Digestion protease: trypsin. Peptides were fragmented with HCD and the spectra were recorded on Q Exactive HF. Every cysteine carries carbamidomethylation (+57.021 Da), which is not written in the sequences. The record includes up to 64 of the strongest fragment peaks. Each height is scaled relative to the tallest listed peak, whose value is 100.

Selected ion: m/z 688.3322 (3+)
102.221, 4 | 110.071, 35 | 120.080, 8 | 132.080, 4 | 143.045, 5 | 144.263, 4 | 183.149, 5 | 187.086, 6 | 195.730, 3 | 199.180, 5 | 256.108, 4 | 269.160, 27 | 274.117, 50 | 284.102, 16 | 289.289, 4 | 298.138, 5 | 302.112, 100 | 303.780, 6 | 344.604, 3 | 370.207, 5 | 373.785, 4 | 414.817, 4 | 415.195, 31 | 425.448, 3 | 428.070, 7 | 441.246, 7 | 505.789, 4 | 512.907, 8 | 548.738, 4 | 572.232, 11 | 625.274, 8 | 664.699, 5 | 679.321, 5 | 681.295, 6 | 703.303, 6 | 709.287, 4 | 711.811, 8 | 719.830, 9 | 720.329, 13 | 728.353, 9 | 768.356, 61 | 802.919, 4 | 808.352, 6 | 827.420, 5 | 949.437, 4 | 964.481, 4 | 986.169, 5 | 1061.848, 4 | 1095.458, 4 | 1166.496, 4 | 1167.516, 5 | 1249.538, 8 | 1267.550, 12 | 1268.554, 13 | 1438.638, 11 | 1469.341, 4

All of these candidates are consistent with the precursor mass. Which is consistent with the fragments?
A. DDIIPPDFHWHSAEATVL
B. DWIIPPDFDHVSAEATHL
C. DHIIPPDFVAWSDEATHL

B
Count the b and y ions that match: 1 for A, 10 for B and 3 for C.

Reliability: 99%
Fragment assignments:
302.112  b2
768.356  y14^2+
274.117  a2
110.071  H immonium
415.195  b3
269.160  y2
284.102  b2-18
720.329  y13^2+ isotope
572.232  int. PPDFD
728.353  y7
719.830  y13^2+
120.080  F immonium
441.246  y4
827.420  y8
370.207  y3
709.287  int. PPDFDH
964.481  y9